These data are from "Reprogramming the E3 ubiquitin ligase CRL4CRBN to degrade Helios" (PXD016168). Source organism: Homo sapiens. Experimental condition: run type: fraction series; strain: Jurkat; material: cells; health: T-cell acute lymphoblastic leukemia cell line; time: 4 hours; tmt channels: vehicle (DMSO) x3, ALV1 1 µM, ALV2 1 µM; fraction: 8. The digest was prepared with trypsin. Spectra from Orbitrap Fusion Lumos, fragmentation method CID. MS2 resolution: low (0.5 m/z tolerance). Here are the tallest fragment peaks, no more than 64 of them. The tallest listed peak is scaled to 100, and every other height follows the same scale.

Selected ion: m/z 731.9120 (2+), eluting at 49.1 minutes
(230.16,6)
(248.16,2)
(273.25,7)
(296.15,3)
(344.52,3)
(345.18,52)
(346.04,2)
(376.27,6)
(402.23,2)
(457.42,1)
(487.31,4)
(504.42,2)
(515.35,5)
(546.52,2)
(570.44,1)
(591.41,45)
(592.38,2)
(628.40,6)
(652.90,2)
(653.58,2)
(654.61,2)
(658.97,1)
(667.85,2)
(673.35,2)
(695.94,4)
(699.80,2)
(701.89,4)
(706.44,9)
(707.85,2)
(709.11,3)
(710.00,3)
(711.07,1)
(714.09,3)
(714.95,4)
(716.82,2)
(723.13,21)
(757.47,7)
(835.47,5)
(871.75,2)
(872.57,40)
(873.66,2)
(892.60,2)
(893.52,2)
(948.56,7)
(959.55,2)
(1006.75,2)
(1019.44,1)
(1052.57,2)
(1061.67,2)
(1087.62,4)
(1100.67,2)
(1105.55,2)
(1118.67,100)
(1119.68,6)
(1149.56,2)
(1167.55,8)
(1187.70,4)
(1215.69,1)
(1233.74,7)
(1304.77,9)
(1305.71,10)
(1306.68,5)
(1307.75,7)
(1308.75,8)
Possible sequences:
1. (+229.16)-N(+0.98)GILEDSQK(+229.16)	0.99
Chemical formula: C57[13C]8H109N13[15N]2O22; Calculated mass: 1461.8081 Da; Matched intensity: 69%; Bond coverage: 8 of 8; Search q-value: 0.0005; Protein: Zinc finger CCCH domain-containing protein 13 (ZC3H13, Q5T200); Position in protein: 1050-1058; Neutral mass: 1461.809 Da; Residues the ladder does not order: none
Annotated peaks: {"1118.67": "y8+", "345.18": "b1+", "591.41": "y3+", "872.57": "b6+", "723.13": "precursor-H2O++", "706.44": "y4+", "948.56": "y6+", "757.47": "b5+", "1119.68": "y8+ 13C", "376.27": "y1+", "628.40": "b4+", "835.47": "y5+", "515.35": "b3+", "1087.62": "b8+", "402.23": "b2+", "504.42": "y2+", "959.55": "b7+", "592.38": "y3+ 13C", "873.66": "b6+ 13C"}